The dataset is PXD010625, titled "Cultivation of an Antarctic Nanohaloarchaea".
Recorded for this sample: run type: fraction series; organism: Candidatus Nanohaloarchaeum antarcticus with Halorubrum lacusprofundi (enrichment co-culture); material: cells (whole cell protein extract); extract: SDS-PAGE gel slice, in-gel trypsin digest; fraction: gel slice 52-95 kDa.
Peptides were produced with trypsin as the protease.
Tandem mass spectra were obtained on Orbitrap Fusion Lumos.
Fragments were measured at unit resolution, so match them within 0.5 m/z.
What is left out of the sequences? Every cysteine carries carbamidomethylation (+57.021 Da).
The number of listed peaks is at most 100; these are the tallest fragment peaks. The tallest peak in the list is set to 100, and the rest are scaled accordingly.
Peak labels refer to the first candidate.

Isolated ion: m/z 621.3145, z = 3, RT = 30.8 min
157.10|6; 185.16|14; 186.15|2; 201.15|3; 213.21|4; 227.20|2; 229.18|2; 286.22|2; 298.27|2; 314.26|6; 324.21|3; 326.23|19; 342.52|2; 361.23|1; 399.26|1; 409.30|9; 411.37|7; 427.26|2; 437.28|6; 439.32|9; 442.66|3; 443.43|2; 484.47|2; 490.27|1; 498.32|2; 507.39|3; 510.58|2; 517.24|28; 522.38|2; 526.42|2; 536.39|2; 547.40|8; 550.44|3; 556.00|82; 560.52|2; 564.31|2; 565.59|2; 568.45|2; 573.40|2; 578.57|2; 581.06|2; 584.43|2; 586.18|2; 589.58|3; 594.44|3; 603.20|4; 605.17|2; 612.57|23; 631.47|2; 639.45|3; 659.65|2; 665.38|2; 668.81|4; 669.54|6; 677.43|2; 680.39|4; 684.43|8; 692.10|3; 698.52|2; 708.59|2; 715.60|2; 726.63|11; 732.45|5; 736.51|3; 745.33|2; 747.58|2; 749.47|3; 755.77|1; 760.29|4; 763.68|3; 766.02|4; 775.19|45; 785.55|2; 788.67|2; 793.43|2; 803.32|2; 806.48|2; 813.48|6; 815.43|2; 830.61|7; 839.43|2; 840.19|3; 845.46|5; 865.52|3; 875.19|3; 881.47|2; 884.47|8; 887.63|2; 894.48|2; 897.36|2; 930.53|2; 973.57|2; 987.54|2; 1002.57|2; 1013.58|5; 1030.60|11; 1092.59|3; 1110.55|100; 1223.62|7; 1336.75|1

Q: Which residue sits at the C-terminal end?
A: R, arginine.

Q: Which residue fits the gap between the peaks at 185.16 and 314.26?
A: The gap is 129.10, which matches glutamate (E), residue mass 129.04.

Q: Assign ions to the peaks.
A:
ion	m/z
y10	1110.55
y10^2	556.00
y14^2	775.19
y14^3	517.24
y11^2	612.57
b2	185.16
y13^2	726.63
y8	884.47
y6	684.43
y5	547.40
y11	1223.62
b4	411.37
b3	314.26
y7	813.48
y9	1013.58
y10-H2O	1092.59
y9^2	507.39
b6	639.45
y16^2	875.19
y15^2	839.43
y12	1336.75

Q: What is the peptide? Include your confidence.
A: LAEPDLLPEAEHGEVSR (prob. 99%)

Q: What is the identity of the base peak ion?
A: The ion y10 accounts for m/z 1110.55: the last 10 residues (PEAEHGEVSR), charge 1+.

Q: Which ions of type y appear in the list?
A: y5, y6, y7, y8, y9, y10, y11, y12, y13, y14, y15 and y16.

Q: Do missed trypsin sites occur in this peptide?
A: No, none.

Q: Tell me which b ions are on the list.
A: b2, b3, b4 and b6.